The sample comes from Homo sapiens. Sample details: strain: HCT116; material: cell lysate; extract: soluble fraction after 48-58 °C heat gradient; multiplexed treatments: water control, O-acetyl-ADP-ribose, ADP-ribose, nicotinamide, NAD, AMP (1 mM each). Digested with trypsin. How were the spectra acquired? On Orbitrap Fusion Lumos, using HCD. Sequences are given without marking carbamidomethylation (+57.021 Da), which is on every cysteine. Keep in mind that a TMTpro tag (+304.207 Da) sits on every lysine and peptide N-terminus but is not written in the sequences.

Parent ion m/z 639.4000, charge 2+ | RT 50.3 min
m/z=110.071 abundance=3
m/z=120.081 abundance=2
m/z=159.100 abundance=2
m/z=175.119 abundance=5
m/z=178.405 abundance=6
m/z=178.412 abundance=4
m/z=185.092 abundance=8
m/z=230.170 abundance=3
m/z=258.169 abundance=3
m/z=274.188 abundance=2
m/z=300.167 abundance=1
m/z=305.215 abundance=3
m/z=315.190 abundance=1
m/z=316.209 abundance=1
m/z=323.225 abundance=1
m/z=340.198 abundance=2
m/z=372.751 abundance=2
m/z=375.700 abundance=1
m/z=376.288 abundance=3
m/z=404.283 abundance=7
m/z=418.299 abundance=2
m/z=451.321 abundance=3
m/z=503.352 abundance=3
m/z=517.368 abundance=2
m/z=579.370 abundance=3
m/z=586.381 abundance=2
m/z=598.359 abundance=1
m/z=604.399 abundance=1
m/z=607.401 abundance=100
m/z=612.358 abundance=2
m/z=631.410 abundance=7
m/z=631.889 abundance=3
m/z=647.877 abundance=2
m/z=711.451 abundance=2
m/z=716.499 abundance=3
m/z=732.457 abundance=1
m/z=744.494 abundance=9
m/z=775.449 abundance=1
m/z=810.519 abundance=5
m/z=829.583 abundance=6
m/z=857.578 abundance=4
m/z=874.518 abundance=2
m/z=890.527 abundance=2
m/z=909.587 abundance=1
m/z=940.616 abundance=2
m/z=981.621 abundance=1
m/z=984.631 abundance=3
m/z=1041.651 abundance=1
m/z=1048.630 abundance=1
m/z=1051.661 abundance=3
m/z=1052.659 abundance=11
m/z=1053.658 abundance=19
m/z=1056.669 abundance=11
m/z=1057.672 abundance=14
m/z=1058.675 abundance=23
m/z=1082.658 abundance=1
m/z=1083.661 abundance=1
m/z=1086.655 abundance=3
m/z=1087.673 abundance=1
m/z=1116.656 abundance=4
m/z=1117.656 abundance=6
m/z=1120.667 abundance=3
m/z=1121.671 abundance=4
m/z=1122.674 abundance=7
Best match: VVQIIM[Oxidation]VR (good)
Calculated mass: 1276.7862 Da
Precursor error: -0.6 ppm
Share of listed intensity explained: 48%
Bond coverage: 7 of 7
Annotation:
m/z=110.071 abundance=3 assignment=?
m/z=120.081 abundance=2 assignment=?
m/z=159.100 abundance=2 assignment=?
m/z=175.119 abundance=5 assignment=y(1)+
m/z=178.405 abundance=6 assignment=?
m/z=178.412 abundance=4 assignment=?
m/z=185.092 abundance=8 assignment=?
m/z=230.170 abundance=3 assignment=?
m/z=258.169 abundance=3 assignment=?
m/z=274.188 abundance=2 assignment=y(2)+
m/z=300.167 abundance=1 assignment=?
m/z=305.215 abundance=3 assignment=whole tag
m/z=315.190 abundance=1 assignment=?
m/z=316.209 abundance=1 assignment=?
m/z=323.225 abundance=1 assignment=?
m/z=340.198 abundance=2 assignment=?
m/z=372.751 abundance=2 assignment=?
m/z=375.700 abundance=1 assignment=?
m/z=376.288 abundance=3 assignment=a(1)+
m/z=404.283 abundance=7 assignment=b(1)+
m/z=418.299 abundance=2 assignment=?
m/z=451.321 abundance=3 assignment=?
m/z=503.352 abundance=3 assignment=b(2)+
m/z=517.368 abundance=2 assignment=?
m/z=579.370 abundance=3 assignment=?
m/z=586.381 abundance=2 assignment=?
m/z=598.359 abundance=1 assignment=?
m/z=604.399 abundance=1 assignment=?
m/z=607.401 abundance=100 assignment=precursor-CH4SO++
m/z=612.358 abundance=2 assignment=?
m/z=631.410 abundance=7 assignment=b(3)+
m/z=631.889 abundance=3 assignment=?
m/z=647.877 abundance=2 assignment=?
m/z=711.451 abundance=2 assignment=y(6)-CH4SO+
m/z=716.499 abundance=3 assignment=a(4)+
m/z=732.457 abundance=1 assignment=?
m/z=744.494 abundance=9 assignment=b(4)+
m/z=775.449 abundance=1 assignment=y(6)+
m/z=810.519 abundance=5 assignment=y(7)-CH4SO+
m/z=829.583 abundance=6 assignment=a(5)+
m/z=857.578 abundance=4 assignment=b(5)+
m/z=874.518 abundance=2 assignment=y(7)+
m/z=890.527 abundance=2 assignment=?
m/z=909.587 abundance=1 assignment=?
m/z=940.616 abundance=2 assignment=b(6)-CH4SO+
m/z=981.621 abundance=1 assignment=?
m/z=984.631 abundance=3 assignment=?
m/z=1041.651 abundance=1 assignment=?
m/z=1048.630 abundance=1 assignment=?
m/z=1051.661 abundance=3 assignment=?
m/z=1052.659 abundance=11 assignment=?
m/z=1053.658 abundance=19 assignment=?
m/z=1056.669 abundance=11 assignment=?
m/z=1057.672 abundance=14 assignment=?
m/z=1058.675 abundance=23 assignment=?
m/z=1082.658 abundance=1 assignment=?
m/z=1083.661 abundance=1 assignment=?
m/z=1086.655 abundance=3 assignment=b(7)-NH3+
m/z=1087.673 abundance=1 assignment=?
m/z=1116.656 abundance=4 assignment=?
m/z=1117.656 abundance=6 assignment=?
m/z=1120.667 abundance=3 assignment=?
m/z=1121.671 abundance=4 assignment=?
m/z=1122.674 abundance=7 assignment=?